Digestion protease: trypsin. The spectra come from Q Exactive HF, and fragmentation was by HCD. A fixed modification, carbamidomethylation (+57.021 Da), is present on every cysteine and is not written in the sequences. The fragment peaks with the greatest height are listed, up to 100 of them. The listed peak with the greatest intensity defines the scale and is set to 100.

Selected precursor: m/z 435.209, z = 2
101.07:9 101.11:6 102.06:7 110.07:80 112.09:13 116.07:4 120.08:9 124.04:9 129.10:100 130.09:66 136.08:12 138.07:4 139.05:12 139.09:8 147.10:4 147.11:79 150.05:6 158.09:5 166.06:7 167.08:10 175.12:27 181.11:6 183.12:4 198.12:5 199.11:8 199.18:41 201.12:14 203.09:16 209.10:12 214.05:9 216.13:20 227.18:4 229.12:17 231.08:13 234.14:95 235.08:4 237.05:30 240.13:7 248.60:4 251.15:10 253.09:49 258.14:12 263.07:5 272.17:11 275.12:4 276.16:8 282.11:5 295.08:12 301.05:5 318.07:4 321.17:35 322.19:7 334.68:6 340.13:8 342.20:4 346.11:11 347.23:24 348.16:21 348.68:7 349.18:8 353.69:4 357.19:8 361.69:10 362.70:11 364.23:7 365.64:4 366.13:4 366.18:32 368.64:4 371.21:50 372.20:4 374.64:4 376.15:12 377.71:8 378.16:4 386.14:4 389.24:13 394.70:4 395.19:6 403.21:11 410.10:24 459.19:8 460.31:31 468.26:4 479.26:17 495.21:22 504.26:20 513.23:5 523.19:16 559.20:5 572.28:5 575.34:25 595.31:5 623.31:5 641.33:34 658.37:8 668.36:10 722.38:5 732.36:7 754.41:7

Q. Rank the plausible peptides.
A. M[Oxidation]M[Oxidation]DLISK
Confidence in the match: 99%

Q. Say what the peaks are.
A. imm(K) 101.11, y1-18 129.10, y1-17 130.09, y1 147.11, y2-18 216.13, b2-64 231.08, y2 234.14, b2 295.08, int. DLI 342.20, b3-64 346.11, y3 347.23, y6^2+ 361.69, int. M[Oxidation]DL 376.15, p-64^2+ 403.21, b3 410.10, b4-64 459.19, y4 460.31, b4 523.19, y5 575.34, y6-64 658.37, y6 722.38

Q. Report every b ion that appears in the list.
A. b2, b3 and b4.

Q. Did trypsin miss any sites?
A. The peptide contains none.

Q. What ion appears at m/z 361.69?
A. At m/z 361.69 the ion is y6^2+, which denotes the last 6 residues (MDLISK), charge 2+.